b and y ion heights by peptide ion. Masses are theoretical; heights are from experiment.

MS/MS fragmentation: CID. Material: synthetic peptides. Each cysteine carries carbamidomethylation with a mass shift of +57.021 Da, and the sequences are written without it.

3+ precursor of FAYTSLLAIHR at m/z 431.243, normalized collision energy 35
1. 156.59|5 y2 2+
2. 175.12|15 y1
3. 213.13|9 y3 2+
4. 219.11|183 b2
5. 248.65|23 y4 2+
6. 305.20|30 y5 2+
7. 312.18|35 y2
8. 361.74|8 y6 2+
9. 382.18|18 b3
10. 405.25|58 y7 2+
11. 425.26|90 y3
12. 455.78|164 y8 2+
13. 483.22|6 b4
14. 496.30|81 y4
15. 537.31|999 y9 2+
16. 559.31|6 b10 2+
17. 570.26|5 b5
18. 572.83|318 y10 2+
19. 609.38|23 y5
20. 683.34|27 b6
21. 722.47|3 y6
22. 796.42|11 b7
23. 809.50|10 y7
24. 867.46|6 b8
25. 910.55|1 y8

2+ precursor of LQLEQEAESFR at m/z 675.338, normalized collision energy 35
1. 242.15|239 b2
2. 322.19|52 y2
3. 355.23|103 b3
4. 409.22|257 y3
5. 433.70|6 y7 2+
6. 484.28|101 b4
7. 498.23|2 y8 2+
8. 538.26|192 y4
9. 554.77|71 y9 2+
10. 609.30|275 y5
11. 612.34|71 b5
12. 618.80|90 y10 2+
13. 738.34|209 y6
14. 741.38|88 b6
15. 812.41|88 b7
16. 866.40|369 y7
17. 941.46|138 b8
18. 995.44|449 y8
19. 1028.49|35 b9
20. 1108.53|999 y9
21. 1175.56|36 b10
22. 1236.59|2 y10

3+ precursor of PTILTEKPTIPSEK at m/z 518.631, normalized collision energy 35
1. 147.11|4 y1
2. 182.10|7 y3 2+
3. 199.11|215 b2
4. 230.62|34 y4 2+
5. 276.16|15 y2
6. 287.17|5 y5 2+
7. 312.19|154 b3
8. 363.19|23 y3
9. 386.22|605 y7 2+
10. 392.23|19 b7 2+
11. 425.28|149 b4
12. 440.76|77 b8 2+
13. 450.26|148 y8 2+
14. 460.24|405 y4
15. 491.28|38 b9 2+
16. 526.32|45 b5
17. 547.83|8 b10 2+
18. 565.31|334 y10 2+
19. 573.32|97 y5
20. 621.85|469 y11 2+
21. 639.87|33 b12 2+
22. 655.37|195 b6
23. 674.37|111 y6
24. 678.39|964 y12 2+
25. 704.39|29 b13 2+
26. 728.92|999 y13 2+
27. 771.42|773 y7
28. 783.46|155 b7
29. 880.51|4 b8
30. 899.52|36 y8
31. 981.56|11 b9
32. 1028.56|15 y9
33. 1094.65|36 b10
34. 1129.61|18 y10
35. 1191.70|1 b11
36. 1242.69|5 y11